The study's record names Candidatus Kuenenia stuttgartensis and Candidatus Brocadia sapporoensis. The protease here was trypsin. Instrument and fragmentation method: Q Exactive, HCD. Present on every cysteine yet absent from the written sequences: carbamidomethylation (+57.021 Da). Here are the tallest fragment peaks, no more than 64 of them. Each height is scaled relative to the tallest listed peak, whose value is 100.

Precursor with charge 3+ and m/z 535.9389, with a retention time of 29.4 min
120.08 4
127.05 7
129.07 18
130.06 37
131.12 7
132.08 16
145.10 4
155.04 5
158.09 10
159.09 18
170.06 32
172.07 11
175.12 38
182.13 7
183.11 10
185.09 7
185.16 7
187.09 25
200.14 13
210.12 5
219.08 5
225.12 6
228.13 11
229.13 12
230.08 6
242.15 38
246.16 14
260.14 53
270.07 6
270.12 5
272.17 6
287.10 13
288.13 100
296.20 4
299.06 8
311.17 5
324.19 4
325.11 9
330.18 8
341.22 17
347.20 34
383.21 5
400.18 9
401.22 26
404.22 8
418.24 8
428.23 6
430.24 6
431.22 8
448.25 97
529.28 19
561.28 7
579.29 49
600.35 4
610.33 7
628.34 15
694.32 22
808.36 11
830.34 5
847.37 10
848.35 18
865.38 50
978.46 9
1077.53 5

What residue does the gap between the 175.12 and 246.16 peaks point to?
The step is 71.04; alanine (A) has residue mass 71.04 and matches it.

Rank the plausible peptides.
TWIQVIGNDMTTAR, 99%

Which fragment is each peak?
288.13: b2
448.25: y4
260.14: a2
865.38: y8
579.29: y5
175.12: y1
242.15: int IQ
347.20: y3
401.22: b3
694.32: y6
529.28: b4
159.09: imm W
848.35: y8-NH3
341.22: int IQV
628.34: b5
246.16: y2
287.10: int GND
200.14: int QV-CO
229.13: y2-NH3
172.07: int GN
228.13: int QV
808.36: y7
847.37: y8-H2O
158.09: y1-NH3
978.46: y9
400.18: int IGND
330.18: y3-NH3
431.22: y4-NH3
561.28: y5-H2O
610.33: b5-H2O
430.24: y4-H2O
428.23: int WIQ
230.08: int ND
1077.53: y10
383.21: b3-H2O
270.12: b2-H2O
600.35: a5

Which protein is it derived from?
S-layer protein (KSMBR1_1301, A0A2C9CDZ7, Kuenenia stuttgartiensis), residues 801 to 814 (other genes whose proteins hold it: 1).